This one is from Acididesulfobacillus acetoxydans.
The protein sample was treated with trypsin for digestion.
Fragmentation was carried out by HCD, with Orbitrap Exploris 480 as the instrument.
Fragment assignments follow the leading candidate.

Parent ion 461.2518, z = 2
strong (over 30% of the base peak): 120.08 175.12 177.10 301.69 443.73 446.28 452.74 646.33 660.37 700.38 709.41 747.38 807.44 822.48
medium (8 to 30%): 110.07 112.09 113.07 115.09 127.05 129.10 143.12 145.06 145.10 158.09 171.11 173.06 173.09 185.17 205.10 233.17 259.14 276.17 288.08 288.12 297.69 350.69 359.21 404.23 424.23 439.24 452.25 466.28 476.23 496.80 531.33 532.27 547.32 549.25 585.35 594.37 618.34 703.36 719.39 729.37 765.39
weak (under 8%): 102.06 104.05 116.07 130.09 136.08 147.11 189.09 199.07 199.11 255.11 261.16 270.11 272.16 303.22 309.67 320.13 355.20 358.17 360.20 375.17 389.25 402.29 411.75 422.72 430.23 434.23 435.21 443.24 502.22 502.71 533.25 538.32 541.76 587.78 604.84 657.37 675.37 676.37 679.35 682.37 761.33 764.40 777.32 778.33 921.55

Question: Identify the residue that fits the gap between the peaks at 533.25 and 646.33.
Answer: The match is leucine or isoleucine (L/I): gap 113.08, residue mass 113.08.

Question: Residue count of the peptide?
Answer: 8 residues in total.

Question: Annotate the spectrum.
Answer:
175.12 → y(1)
276.17 → y(2)
389.25 → y(3)
446.28 → y(4)
301.69 → y(5)^2
359.21 → y(6)^2
205.10 → b(2)
320.13 → b(3)
476.23 → b(4)
533.25 → b(5)
646.33 → b(6)
747.38 → b(7)
158.09 → y(1)-NH3
259.14 → y(2)-NH3
585.35 → y(5)-NH3
700.38 → y(6)-NH3
350.69 → y(6)-NH3^2
424.23 → y(7)-NH3^2
729.37 → b(7)-H2O
177.10 → a(2)
719.39 → a(7)
452.25 → parent-H2O^2
452.74 → parent-NH3^2
143.12 → int. GL-CO
171.11 → int. GL
272.16 → int. GLT
112.09 → Imm-R-NH3
120.08 → Imm-F

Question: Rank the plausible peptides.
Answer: GFDRGLTR (confidence 99%)
Probably co-isolated: DGDTAVIDYRKK, 3+, precursor 460.91. Ions: y(1) 147.11, b(2) 173.06, b(3) 288.08, y(4) 594.37, y(5) 709.41, y(6) 822.48, y(7) 921.55